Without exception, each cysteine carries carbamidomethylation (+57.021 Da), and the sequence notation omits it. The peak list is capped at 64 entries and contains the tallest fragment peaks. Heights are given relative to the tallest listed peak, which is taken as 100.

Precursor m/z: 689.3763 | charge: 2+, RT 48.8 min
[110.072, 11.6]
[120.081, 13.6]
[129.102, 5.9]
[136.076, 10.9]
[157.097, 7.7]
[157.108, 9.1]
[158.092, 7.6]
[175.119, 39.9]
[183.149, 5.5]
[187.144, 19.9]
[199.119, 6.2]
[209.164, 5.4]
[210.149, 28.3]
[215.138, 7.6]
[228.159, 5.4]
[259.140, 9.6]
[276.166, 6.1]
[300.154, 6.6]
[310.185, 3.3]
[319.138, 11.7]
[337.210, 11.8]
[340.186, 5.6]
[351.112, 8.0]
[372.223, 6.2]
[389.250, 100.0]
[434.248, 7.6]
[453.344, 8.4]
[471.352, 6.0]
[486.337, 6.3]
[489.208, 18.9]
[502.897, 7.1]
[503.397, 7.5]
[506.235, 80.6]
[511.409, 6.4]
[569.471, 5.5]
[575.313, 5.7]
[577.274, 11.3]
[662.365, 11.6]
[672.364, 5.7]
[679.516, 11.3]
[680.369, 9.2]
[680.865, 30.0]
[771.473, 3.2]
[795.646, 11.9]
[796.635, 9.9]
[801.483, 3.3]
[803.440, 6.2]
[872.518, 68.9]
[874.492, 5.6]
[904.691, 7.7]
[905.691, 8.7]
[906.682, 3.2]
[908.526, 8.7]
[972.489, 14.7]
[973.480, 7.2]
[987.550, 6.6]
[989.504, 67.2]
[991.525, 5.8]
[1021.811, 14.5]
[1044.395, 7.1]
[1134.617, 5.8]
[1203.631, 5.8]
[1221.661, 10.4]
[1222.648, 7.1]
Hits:
* RSFDALLADLTR (prob. 0.99)
Calculated mass: 1376.7412 Da | Backbone bonds with an ion: 9 of 11 | Protein's organism: Homo sapiens | Observed mass: 1376.738 Da
Ion assignments: [(120.081, "Imm-F"), (157.108, "y1-H2O"), (158.092, "y1-NH3"), (175.119, "y1"), (187.144, "int(LT-CO)"), (215.138, "int(LT)"), (259.140, "y2-NH3"), (276.166, "y2"), (300.154, "int(DAL)"), (372.223, "y3-NH3"), (389.250, "y3"), (489.208, "b4-NH3"), (506.235, "b4"), (575.313, "y5"), (577.274, "b5"), (680.369, "precursor-H2O^2"), (680.865, "precursor-NH3^2"), (801.483, "y7"), (803.440, "b7"), (872.518, "y8"), (972.489, "b9-NH3"), (987.550, "y9"), (989.504, "b9"), (1134.617, "y10"), (1203.631, "b11"), (1221.661, "y11")]

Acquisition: organism=Homo sapiens. Fragmented using HCD.